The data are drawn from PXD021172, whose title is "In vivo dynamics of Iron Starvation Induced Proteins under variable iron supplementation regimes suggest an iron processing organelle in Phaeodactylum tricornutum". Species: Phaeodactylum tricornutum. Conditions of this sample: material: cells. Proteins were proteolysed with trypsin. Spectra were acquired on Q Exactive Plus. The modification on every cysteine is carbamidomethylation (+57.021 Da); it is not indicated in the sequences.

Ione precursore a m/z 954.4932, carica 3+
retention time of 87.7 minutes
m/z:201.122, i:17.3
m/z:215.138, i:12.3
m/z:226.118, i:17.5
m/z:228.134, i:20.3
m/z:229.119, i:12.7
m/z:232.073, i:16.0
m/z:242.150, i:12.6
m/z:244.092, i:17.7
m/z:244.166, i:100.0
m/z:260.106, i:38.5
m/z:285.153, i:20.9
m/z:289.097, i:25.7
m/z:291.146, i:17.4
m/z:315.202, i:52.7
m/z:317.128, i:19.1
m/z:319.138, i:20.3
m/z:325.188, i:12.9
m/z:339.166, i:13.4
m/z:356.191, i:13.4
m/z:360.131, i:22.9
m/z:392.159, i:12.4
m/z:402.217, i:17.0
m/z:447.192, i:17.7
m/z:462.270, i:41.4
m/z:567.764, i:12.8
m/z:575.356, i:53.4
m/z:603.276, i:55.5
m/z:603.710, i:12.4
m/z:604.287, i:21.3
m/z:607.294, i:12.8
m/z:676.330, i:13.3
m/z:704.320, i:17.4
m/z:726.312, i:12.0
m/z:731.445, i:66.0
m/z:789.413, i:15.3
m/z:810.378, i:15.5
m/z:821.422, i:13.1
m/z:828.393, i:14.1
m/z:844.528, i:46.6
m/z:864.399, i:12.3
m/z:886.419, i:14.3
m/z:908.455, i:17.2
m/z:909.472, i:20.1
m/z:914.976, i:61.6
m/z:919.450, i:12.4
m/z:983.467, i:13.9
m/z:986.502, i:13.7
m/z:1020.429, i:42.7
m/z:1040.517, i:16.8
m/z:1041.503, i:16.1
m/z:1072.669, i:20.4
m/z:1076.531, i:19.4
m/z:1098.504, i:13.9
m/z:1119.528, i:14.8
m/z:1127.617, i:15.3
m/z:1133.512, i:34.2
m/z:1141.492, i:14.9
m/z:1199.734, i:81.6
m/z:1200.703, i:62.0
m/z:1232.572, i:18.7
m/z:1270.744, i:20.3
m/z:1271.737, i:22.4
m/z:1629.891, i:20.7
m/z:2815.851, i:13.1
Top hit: VCGITSSEDALVACQAGANLIGVIFAPK
Confidence: 90%
PTMs: only the fixed ones | Calculated mass: 2860.4463 Da | Precursor mass error: +4.0 ppm | Intensity explained: 44% | Residues whose order the peaks leave open: V1-C2, I4-A10, A13-Q15, A16-L20, G22-V23, P27-K28
Explained peaks:
ion	m/z
int IT	215.138
int NL	228.134
int AC	232.073
y2	244.166
b2	260.106
int CQ	289.097
y3	315.202
b3	317.128
int GANL	356.191
int ACQ	360.131
y4	462.270
y5	575.356
y7	731.445
y8	844.528
b10	1020.429
b11	1133.512
b12	1232.572
y13	1270.744
y13 isotope	1271.737
y16	1629.891